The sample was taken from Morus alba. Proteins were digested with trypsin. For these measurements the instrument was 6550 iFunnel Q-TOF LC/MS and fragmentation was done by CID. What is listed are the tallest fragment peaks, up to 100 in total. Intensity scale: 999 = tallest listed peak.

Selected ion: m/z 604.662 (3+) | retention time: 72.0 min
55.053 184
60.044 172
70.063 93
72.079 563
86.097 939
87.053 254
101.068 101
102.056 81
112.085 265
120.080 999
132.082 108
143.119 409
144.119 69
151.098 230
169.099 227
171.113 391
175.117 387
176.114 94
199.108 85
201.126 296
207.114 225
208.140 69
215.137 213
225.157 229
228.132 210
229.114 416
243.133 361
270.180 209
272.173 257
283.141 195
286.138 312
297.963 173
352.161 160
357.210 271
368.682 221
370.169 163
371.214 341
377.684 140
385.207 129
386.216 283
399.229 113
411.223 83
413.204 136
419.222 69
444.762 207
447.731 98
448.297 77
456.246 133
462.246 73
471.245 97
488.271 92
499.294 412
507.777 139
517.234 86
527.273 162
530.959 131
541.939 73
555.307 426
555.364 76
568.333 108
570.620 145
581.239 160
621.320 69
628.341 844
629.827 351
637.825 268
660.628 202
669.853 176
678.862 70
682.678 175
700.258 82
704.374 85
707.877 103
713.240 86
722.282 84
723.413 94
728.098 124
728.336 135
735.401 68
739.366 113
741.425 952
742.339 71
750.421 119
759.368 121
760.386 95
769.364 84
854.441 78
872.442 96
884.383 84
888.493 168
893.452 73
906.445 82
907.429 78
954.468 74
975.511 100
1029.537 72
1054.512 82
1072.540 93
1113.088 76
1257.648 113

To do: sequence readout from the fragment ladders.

With m/z 604.662 and charge 3+, the precursor has a neutral mass of 1810.964 Da.

y ladder, read from the C-terminal end, beginning with water plus a proton (19.018):
y1 175.117: +156.099 = R
y2 272.173: +97.056 = P
y3 386.216: +114.043 = N
y4 499.294: +113.078 = L/I
y5 628.341: +129.047 = E
y6 741.425: +113.084 = L/I
y7 888.493: +147.068 = F
y8 975.511: +87.018 = S
y? 1257.648: +282.137 = a gap of unknown composition
Step from the last y ion to MH+: 554.32 = a gap of unknown composition

b series from the N-terminal end, starting value H+ (1.007):
b2 171.113: +170.106 = perhaps A + V, or G + L/I (order unknown)
b3 270.180: +99.067 = V
b4 399.229: +129.049 = E
b5 456.246: +57.017 = G
b6 555.307: +99.061 = V
b8 723.413: +168.106 = perhaps A + P (order unknown)

Joining the ladders at b 723.413 and y 975.511: 114.05 = N

Reading, N- to C-terminus: <170.106>VEGV<168.106>NSFLELNPR (unresolved stretches are given as masses). Read L as L or I.

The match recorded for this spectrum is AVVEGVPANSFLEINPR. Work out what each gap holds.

170.106: AV, 170.106 by calculation
168.106: PA, 168.090 by calculation
Whole peptide: calculated 1810.958 Da, measured 1810.964.

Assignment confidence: very strong
Ion assignments: 175.117 is y1 | 272.173 is y2 | 386.216 is y3 | 499.294 is y4 | 628.341 is y5 | 741.425 is y6 | 371.214 is y6^2 | 888.493 is y7 | 975.511 is y8 | 488.271 is y8^2 | 1257.648 is y11 | 678.862 is y12^2 | 171.113 is b2 | 270.180 is b3 | 399.229 is b4 | 456.246 is b5 | 555.307 is b6 | 723.413 is b8 | 1072.540 is y9-NH3 | 669.853 is y12-H2O^2 | 1054.512 is b11-NH3 | 143.119 is a2 | 215.137 is internal-LE-CO | 228.132 is internal-IN | 243.133 is internal-LE | 283.141 is internal-PAN | 286.138 is internal-VEG | 385.207 is internal-VVEG | 60.044 is immonium S | 70.063 is immonium P | 72.079 is immonium V | 86.097 is immonium L/I | 102.056 is immonium E | 120.080 is immonium F